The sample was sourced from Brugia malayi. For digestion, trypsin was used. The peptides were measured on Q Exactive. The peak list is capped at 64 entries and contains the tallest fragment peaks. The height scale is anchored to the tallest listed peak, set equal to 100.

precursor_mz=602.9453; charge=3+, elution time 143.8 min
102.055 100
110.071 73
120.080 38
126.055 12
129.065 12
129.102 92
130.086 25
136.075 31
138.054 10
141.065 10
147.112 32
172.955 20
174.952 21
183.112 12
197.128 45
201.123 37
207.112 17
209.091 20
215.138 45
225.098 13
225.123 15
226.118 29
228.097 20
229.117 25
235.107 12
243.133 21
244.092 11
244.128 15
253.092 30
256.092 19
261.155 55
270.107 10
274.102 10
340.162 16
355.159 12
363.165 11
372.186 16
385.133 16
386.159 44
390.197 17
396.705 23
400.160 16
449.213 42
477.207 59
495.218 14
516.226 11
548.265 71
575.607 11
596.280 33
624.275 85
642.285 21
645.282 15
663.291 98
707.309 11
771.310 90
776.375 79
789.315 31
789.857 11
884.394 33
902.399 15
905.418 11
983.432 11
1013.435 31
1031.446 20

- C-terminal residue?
  Lysine [K].

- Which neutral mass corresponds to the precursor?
  1805.814 Da, i.e. (m/z − 1.00728) × 3.

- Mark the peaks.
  {"147.112": "y1 +K", "261.155": "y2 +N", "390.197": "y3 +E", "548.265": "y5 +GT", "663.291": "y6 +D", "776.375": "y7 +L", "905.418": "y8 +E", "243.133": "b2 +EI", "495.218": "b4 +DH", "642.285": "b5 +F", "789.315": "b6 +M(+15.99)", "902.399": "b7 +L", "1031.446": "b8 +E", "516.226": "b8^2", "129.102": "y1-18", "130.086": "y1-17", "244.128": "y2-17", "372.186": "y3-18", "645.282": "y6-18", "225.123": "b2-18", "477.207": "b4-18", "624.275": "b5-18", "771.310": "b6-18", "386.159": "b6-18^2", "884.394": "b7-18", "1013.435": "b8-18", "102.055": "a1", "215.138": "a2", "201.123": "int(ID-28)", "225.098": "int(DH-28)", "229.117": "int(ID)", "244.092": "int(EN)", "253.092": "int(DH)", "256.092": "int(DGT-18)", "274.102": "int(DGT)", "400.160": "int(DHF)", "110.071": "imm(H)", "120.080": "imm(F)"}

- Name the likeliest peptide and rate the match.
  {"EIDHFM(+15.99)LELDGTENK": 0.99}

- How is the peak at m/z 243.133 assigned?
  The ion b2 gives the peak at m/z 243.133; it corresponds to the first 2 residues (EI), charge 1+.